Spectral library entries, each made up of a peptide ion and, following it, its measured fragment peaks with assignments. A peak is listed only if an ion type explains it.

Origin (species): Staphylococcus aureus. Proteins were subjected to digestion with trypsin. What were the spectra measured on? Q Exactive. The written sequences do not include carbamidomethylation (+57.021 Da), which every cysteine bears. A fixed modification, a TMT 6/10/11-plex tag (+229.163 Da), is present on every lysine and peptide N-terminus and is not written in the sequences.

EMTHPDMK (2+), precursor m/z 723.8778
110.072 | 70 imm(H) / 230.170 | 381 whole tag / 331.218 | 92 a1 / 359.213 | 252 b1 / 376.276 | 138 y1
462.259 | 65 a2 / 490.254 | 230 b2 / 507.316 | 582 y2 / 563.307 | 87 a3 / 573.290 | 84 b3-H2O
591.301 | 409 b3 / 605.317 | 33 y3-NH3 / 622.343 | 88 y3 / 710.349 | 65 b4-H2O / 714.873 | 69 precursor-H2O^2
719.396 | 1000 y4 / 728.359 | 432 b4 / 838.444 | 42 y5-H2O / 856.454 | 134 y5 / 940.440 | 257 b6
957.504 | 88 y6 / 1071.480 | 38 b7 / 1088.543 | 86 y7
Est. probability: 99%

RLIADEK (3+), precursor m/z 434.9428
102.055 | 76 imm(E) / 187.071 | 41 internal AD / 230.170 | 381 whole tag / 376.275 | 410 y1 / 386.271 | 242 b1
471.360 | 112 a2 / 482.328 | 538 b2-NH3 / 487.308 | 152 y2-H2O / 499.355 | 101 b2 / 505.318 | 607 y2
584.444 | 129 a3 / 595.413 | 300 b3-NH3 / 602.333 | 47 y3-H2O / 612.438 | 89 b3 / 620.345 | 370 y3
655.481 | 132 a4 / 666.449 | 81 b4-NH3 / 673.372 | 41 y4-H2O / 683.476 | 83 b4 / 691.382 | 297 y4
781.476 | 136 b5-NH3 / 798.502 | 1000 b5 / 804.466 | 52 y5 / 899.552 | 56 a6 / 927.545 | 97 b6
Est. probability: 99%